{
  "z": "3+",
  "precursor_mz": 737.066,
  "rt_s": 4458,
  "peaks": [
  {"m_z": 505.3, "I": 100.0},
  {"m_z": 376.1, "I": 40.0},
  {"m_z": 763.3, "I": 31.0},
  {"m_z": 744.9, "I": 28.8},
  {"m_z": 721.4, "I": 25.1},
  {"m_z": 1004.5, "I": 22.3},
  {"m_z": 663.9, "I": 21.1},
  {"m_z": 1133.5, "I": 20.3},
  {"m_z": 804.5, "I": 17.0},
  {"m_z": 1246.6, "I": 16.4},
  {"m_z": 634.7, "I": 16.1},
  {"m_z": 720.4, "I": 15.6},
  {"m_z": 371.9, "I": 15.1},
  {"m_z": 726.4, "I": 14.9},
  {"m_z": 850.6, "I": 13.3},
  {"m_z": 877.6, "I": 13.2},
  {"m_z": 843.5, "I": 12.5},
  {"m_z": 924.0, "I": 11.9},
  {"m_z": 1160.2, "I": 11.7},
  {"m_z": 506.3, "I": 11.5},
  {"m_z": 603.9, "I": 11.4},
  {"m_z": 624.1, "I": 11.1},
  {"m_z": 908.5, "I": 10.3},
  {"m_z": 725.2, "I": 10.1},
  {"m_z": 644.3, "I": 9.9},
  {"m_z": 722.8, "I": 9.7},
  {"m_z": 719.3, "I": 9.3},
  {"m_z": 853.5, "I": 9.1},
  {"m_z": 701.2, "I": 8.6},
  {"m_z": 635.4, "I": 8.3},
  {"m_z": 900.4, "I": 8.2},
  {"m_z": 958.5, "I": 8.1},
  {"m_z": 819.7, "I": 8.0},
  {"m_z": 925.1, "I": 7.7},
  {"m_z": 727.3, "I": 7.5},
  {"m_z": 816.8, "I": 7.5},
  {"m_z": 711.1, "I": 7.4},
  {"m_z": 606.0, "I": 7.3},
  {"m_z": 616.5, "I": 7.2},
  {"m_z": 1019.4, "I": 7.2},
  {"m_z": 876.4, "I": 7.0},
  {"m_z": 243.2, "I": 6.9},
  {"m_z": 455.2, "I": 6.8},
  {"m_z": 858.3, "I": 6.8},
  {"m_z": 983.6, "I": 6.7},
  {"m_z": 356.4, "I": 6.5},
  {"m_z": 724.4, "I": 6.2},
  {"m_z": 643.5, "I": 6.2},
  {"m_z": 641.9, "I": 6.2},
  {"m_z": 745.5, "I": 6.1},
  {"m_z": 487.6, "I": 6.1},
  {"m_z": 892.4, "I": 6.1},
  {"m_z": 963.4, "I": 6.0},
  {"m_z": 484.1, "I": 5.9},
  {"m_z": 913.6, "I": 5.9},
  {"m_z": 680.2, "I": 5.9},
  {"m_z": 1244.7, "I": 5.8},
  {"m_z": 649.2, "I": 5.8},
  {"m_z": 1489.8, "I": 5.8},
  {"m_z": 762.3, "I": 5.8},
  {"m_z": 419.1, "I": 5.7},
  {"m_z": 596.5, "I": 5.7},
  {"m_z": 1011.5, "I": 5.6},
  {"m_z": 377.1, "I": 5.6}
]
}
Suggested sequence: QSTSFLVLQEILESEEK[TMT6plex]
Certainty: 99%
PTMs: a TMT 6/10/11-plex tag on K17 | Calculated monoisotopic mass: 2208.1728 Da | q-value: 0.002 | From protein: PDZ and LIM domain protein 1 (PDLIM1, O00151) | Position in protein: 212-228
Ions assigned:
y1: 376.1
y1 isotope: 377.1
y2: 505.3
y2 isotope: 506.3
b11^2+: 624.1
y4: 721.4
b13^2+: 744.9
b7: 763.3
b8: 876.4
b16-H2O^2+: 908.5
y6: 963.4
b9: 1004.5
b10: 1133.5
b11: 1246.6

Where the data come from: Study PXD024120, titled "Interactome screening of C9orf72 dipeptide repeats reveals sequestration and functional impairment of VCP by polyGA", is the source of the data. The sample comes from Homo sapiens. The sample: strain: HEK293T; material: cells; extract: streptavidin pull-down of biotinylated proteins; mixed conditions: BioID2 alone, BioID2-polyGP, -polyGA, -polyPA, -polyGR, -polyPR, pools. The digesting enzyme was trypsin. Instrument: Orbitrap Fusion Lumos; fragmentation: CID. The fragment scans are low resolution (about ±0.5 m/z).